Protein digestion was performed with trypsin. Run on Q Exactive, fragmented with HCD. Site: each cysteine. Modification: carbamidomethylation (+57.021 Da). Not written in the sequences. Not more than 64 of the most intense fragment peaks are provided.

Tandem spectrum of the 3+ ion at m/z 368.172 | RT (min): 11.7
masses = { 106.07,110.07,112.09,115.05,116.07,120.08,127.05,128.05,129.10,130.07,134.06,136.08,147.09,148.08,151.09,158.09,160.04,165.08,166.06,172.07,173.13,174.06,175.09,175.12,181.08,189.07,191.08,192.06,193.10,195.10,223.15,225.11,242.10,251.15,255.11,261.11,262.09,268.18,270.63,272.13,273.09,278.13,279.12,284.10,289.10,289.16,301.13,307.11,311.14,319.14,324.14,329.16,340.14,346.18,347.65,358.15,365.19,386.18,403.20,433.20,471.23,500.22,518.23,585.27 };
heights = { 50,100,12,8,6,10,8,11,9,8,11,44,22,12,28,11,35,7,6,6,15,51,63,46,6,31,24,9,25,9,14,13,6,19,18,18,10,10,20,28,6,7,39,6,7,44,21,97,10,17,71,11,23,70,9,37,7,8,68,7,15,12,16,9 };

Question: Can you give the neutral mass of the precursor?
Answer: M = (m/z − 1.00728) × 3 = 1101.494 Da.

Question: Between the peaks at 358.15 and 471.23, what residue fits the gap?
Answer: Subtraction gives 113.08, which matches the residue mass of leucine or isoleucine (L/I) (113.08).

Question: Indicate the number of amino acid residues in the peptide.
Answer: A total of 10 residues.

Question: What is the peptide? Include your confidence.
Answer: GYHLNDGGNR 99%

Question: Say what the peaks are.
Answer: 110.07 = imm. H | 112.09 = imm. R-17 | 115.05 = int. GG | 136.08 = imm. Y | 158.09 = y1-17 | 165.08 = y3-17^2 | 172.07 = int. GN | 175.12 = y1 | 193.10 = a2 | 223.15 = int. HL-28 | 251.15 = int. HL | 272.13 = y2-17 | 289.16 = y2 | 301.13 = int. YH | 329.16 = y3-17 | 340.14 = b3-18 | 346.18 = y3 | 358.15 = b3 | 365.19 = int. HLN | 386.18 = y4-17 | 403.20 = y4 | 433.20 = y8-17^2 | 471.23 = b4 | 500.22 = y5-18 | 518.23 = y5 | 585.27 = b5

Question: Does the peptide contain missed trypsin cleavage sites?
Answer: No missed sites.

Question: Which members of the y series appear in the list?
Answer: y1, y2, y3, y4 and y5.